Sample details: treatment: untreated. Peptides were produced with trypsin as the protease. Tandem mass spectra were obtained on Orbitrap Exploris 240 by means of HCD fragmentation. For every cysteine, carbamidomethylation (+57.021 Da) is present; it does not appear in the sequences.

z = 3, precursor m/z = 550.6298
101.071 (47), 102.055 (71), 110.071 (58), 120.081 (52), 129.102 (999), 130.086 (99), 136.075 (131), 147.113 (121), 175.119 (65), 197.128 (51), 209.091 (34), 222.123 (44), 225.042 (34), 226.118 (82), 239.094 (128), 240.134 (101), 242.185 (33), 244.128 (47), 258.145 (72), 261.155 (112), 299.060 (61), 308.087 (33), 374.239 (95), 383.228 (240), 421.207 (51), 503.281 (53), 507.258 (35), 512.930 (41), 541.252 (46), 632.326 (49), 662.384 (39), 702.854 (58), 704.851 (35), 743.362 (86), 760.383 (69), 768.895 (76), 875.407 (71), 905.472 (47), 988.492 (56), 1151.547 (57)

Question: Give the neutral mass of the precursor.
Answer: Evaluating 3 × (m/z − 1.00728) gives 1648.868 Da.

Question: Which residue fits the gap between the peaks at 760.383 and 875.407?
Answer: Taking the difference yields 115.024, in agreement with aspartate (D), residue mass 115.027.

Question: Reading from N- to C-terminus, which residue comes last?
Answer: Lysine, i.e. K.

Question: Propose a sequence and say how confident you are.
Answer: IKEKYIDQEELNK, probability 99%

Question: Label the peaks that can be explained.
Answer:
- y1-H2O, 129.10
- Imm-Y, 136.08
- y1, 147.11
- y2, 261.16
- y1-NH3, 130.09
- y3, 374.24
- y6-NH3, 743.36
- y12++, 768.90
- Imm-E, 102.06
- y7, 875.41
- y6, 760.38
- y9, 1151.55
- y8, 988.49
- y4, 503.28
- EKY internal, 421.21
- y5, 632.33
- y2-NH3, 244.13
- Imm-Q, 101.07
- y12+++, 512.93
- b5, 662.38
- y11++, 704.85
- b2, 242.19